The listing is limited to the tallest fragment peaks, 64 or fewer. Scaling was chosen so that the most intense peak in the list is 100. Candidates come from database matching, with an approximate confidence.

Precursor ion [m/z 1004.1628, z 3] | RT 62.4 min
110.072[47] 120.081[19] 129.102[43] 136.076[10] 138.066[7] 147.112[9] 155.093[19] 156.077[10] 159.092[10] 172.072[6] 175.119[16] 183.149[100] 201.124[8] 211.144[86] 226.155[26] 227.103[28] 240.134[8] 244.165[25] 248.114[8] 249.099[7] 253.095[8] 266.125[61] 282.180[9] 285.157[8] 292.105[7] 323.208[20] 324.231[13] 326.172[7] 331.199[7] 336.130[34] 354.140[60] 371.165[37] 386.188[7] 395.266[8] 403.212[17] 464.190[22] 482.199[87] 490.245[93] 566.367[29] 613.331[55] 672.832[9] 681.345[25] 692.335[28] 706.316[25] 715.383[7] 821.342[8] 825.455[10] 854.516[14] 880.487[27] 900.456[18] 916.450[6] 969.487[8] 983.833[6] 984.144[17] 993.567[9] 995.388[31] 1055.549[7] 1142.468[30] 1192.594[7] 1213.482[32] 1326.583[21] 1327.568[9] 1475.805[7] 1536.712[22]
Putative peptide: TDHQPIKEGALGNIPIIAFC(pam)DTDSPMR
Confidence: 0.90
Modifications: propionamide on C20
Molecular formula: C130H208N36O42S2
Cleavages seen: 14 of 26
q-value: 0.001
Measured neutral mass: 3009.467 Da
Order not fixed by the main ion series: T1-H3, P5-I6, K7-N13, P15-I16, T22-D23, P25-M26
Annotation: Imm-H (110.072), Imm-F (120.081), internal-GN (172.072), y1 (175.119), internal-PI-CO (183.149), internal-PI (211.144), internal-DH (253.095), internal-HQ (266.125), internal-LGN (285.157), b3-H2O (336.130), b3 (354.140), y3-NH3 (386.188), internal-PIIA (395.266), y3 (403.212), b4-H2O (464.190), b4 (482.199), y4 (490.245), b13-NH3++ (672.832), b13++ (681.345), b6 (692.335), y6 (706.316), y7 (821.342), y8 (995.388), y9 (1142.468), y10 (1213.482), y11 (1326.583), y13 (1536.712)

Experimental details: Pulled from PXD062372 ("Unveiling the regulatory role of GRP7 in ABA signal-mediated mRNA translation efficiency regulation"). Biological source: Arabidopsis thaliana. Sample details: material: seedlings, 3 days old; strain: Col-0; genotype: pACTIN2::FLAG-eL18y transgenic; extract: anti-FLAG immunoprecipitate; method: in-gel digest, nanoLC-MS/MS Q Exactive. Peptides were generated by digestion with trypsin. Precursor fragmentation: HCD.